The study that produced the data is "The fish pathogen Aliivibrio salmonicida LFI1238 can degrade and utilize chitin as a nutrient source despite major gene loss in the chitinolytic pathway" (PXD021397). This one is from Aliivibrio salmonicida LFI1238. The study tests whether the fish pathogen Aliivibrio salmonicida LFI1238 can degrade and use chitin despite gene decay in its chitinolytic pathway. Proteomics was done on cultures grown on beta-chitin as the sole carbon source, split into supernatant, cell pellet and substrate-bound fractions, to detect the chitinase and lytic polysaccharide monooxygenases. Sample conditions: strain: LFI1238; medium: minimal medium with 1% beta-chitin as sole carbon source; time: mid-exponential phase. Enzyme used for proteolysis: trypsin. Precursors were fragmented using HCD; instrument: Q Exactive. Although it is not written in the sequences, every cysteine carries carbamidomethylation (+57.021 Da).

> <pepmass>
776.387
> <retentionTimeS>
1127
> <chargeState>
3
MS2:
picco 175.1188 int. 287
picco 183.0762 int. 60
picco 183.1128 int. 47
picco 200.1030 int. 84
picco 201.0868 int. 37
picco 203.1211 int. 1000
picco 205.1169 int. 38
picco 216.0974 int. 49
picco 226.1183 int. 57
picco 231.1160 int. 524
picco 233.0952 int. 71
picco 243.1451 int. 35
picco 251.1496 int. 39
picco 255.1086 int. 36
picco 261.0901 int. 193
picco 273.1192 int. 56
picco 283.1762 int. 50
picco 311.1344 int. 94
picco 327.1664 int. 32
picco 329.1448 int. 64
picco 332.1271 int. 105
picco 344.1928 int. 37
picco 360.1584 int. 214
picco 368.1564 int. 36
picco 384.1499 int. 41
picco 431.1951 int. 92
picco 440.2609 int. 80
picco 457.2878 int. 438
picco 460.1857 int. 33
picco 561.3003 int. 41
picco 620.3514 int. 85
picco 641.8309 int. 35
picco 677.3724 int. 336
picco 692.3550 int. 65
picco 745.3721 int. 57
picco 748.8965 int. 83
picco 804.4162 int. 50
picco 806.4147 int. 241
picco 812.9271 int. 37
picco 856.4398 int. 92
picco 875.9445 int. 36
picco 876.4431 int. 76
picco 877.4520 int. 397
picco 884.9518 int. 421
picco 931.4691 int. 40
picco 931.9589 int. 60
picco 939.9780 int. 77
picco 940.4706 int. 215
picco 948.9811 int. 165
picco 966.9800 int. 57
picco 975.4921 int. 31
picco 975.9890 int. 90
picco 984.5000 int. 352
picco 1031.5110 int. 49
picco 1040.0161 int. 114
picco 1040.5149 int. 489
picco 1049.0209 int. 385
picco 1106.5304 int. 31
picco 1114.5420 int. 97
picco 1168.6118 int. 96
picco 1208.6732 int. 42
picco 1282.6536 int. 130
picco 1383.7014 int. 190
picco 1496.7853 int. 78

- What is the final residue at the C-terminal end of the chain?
  Arginine, symbol R.

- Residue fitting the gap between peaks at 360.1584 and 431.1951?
  The gap is 71.0367, which matches alanine (A), residue mass 71.0371.

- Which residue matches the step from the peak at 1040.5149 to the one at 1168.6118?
  Difference 128.0969, in line with lysine (K) (residue mass 128.0950).

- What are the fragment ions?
  y1+ +R 175.1188
y4+ +PGK 457.2878
y5+ +Y 620.3514
y6+ +G 677.3724
y7+ +E 806.4147
y8+ +A 877.4520
y9+ +Y 1040.5149
y10+ +K 1168.6118
y11+ +N 1282.6536
y11++ 641.8309
y12+ +T 1383.7014
y12++ 692.3550
y13+ +L 1496.7853
y13++ 748.8965
y14++ +Q 812.9271
y15++ +S 856.4398
y16++ +G 884.9518
y17++ +Q 948.9811
y18++ +A 984.5000
y19++ +E 1049.0209
y20++ +M 1114.5420
b2+ +VM 231.1160
b3+ +E 360.1584
b4+ +A 431.1951
y4-NH3+ 440.2609
y14-NH3++ 804.4162
y16-H2O++ 875.9445
y16-NH3++ 876.4431
y17-H2O++ 939.9780
y17-NH3++ 940.4706
y18-H2O++ 975.4921
y18-NH3++ 975.9890
y19-H2O++ 1040.0161
a2+ 203.1211
internal-EA-H2O 183.0762
internal-AQ 200.1030
internal-EA 201.0868
internal-SQ 216.0974
internal-ME-CO 233.0952
internal-NK 243.1451
internal-QGS-H2O 255.1086
internal-ME 261.0901
internal-QGS 273.1192
internal-PGK 283.1762
internal-EAQ-H2O 311.1344
internal-EAQ 329.1448
internal-MEA 332.1271
internal-TNK 344.1928
internal-MEAQ 460.1857

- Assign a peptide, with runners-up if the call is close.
  VMEAQGSQLTNKYAEGYPGKR
Posterior probability: 0.99